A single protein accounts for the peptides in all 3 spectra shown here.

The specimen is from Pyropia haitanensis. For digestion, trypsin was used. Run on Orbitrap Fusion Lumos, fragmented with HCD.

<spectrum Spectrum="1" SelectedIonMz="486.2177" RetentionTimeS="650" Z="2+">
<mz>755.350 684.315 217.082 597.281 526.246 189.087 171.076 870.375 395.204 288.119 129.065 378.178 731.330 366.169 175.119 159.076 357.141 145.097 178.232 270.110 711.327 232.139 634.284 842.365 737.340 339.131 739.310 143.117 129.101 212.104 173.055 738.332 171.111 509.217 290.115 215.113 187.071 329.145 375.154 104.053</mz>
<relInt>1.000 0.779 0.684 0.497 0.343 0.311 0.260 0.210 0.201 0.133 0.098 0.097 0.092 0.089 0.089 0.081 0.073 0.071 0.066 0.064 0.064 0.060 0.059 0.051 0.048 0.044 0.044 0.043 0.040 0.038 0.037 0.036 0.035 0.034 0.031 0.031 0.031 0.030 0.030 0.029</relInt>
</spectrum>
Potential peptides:
1. TDASAMYGR | very high
Fragment annotation: 104.053: imm(M) | 159.076: internal-AS | 175.119: y1 | 187.071: internal-DA | 189.087: a2 | 215.113: y2-NH3 | 217.082: b2 | 232.139: y2 | 270.110: b3-H2O | 288.119: b3 | 290.115: internal-SAM | 357.141: b4-H2O | 375.154: b4 | 378.178: y7++ | 395.204: y3 | 509.217: y4-NH3 | 526.246: y4 | 597.281: y5 | 684.315: y6 | 737.340: y7-H2O | 755.350: y7 | 870.375: y8

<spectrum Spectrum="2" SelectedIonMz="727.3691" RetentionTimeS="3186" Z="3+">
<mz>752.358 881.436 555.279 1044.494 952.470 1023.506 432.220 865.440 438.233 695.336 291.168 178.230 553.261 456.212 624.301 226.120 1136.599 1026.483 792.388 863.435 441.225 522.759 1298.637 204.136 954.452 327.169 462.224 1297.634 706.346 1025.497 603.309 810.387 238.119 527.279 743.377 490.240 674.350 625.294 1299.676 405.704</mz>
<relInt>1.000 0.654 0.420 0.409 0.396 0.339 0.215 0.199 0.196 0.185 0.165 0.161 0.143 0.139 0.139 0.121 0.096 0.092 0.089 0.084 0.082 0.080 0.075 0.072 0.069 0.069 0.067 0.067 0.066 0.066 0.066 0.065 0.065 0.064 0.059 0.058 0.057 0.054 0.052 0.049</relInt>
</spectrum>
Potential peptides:
1. PQTEVPGTAYLASIGAADFSGK | very high
Fragment annotation: 204.136: y2 | 226.120: b2 | 291.168: y3 | 327.169: b3 | 438.233: y4 | 456.212: b4 | 553.261: y5 | 555.279: b5 | 624.301: y6 | 695.336: y7 | 752.358: y8 | 792.388: b8-H2O | 810.387: b8 | 863.435: b9-H2O | 865.440: y9 | 881.436: b9 | 952.470: y10 | 1023.506: y11 | 1026.483: b10-H2O | 1044.494: b10 | 1136.599: y12 | 1297.634: b13-H2O | 1298.637: b13-NH3 | 1299.676: y13

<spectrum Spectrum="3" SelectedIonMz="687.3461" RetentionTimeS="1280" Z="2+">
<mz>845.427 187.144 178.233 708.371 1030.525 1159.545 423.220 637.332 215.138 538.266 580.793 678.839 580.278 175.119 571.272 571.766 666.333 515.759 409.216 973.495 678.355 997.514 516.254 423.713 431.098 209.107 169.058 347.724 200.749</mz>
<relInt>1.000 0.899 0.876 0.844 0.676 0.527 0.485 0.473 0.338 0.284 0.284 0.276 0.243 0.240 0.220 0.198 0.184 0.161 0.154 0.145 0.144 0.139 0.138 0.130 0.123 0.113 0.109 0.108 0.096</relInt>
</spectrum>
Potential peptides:
1. TLEGQHAVEYAR | very high
Fragment annotation: 175.119: y1 | 187.144: a2 | 215.138: b2 | 409.216: y3 | 423.220: y7++ | 515.759: y9++ | 538.266: y4 | 571.272: y10-H2O++ | 571.766: y10-NH3++ | 580.278: y10++ | 637.332: y5 | 666.333: b6 | 678.839: prec-NH3++ | 708.371: y6 | 845.427: y7 | 973.495: y8 | 1030.525: y9 | 1159.545: y10

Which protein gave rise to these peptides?
Uncharacterized protein (I4F81_000395, A0ACC3BJ52, Pyropia yezoensis).

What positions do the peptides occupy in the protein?
TDASAMYGR (77-85), TLEGQHAVEYAR (193-204), PQTEVPGTAYLASIGAADFSGK (221-242).

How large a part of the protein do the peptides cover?
43 of 299 residues; coverage 14%.